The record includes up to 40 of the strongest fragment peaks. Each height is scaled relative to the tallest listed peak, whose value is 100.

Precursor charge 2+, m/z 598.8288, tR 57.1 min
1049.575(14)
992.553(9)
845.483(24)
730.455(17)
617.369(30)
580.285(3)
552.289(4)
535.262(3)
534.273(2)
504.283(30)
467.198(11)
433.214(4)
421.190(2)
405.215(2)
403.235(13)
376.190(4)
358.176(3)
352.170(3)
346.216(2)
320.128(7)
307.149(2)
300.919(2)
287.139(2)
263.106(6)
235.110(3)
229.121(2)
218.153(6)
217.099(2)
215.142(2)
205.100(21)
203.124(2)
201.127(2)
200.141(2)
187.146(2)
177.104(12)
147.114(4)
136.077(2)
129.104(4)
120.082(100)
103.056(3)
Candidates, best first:
  FGFDLLTGQAK (99%)
Molecular formula: C56H85N13O16
Theoretical neutral mass: 1195.6237 Da
Backbone bonds with an ion: 10 of 10
Neutral mass: 1195.643 Da
Peak annotations:
* 147.114 = y1
* 218.153 = y2
* 346.216 = y3
* 403.235 = y4
* 504.283 = y5
* 617.369 = y6
* 730.455 = y7
* 845.483 = y8
* 992.553 = y9
* 1049.575 = y10
* 205.100 = b2
* 352.170 = b3
* 467.198 = b4
* 580.285 = b5
* 129.104 = y1-H2O
* 200.141 = y2-H2O
* 201.127 = y2-NH3
* 177.104 = a2
* 552.289 = a5
* 187.146 = internal-LT-CO
* 215.142 = internal-LT
* 229.121 = internal-DL
* 235.110 = internal-FD-CO
* 263.106 = internal-FD
* 287.139 = internal-TGQ
* 320.128 = internal-GFD
* 358.176 = internal-TGQA
* 376.190 = internal-FDL
* 433.214 = internal-GFDL
* 120.082 = imm(F)

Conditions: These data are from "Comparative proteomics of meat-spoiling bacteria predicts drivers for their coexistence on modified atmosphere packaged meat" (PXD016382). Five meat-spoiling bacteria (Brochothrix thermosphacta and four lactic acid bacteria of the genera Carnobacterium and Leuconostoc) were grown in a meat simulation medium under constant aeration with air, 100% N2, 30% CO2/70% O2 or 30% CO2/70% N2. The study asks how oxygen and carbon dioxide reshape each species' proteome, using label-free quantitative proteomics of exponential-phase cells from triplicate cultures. Protein digestion was performed with trypsin. MS2 spectra: HCD, acquired on Q Exactive HF-X.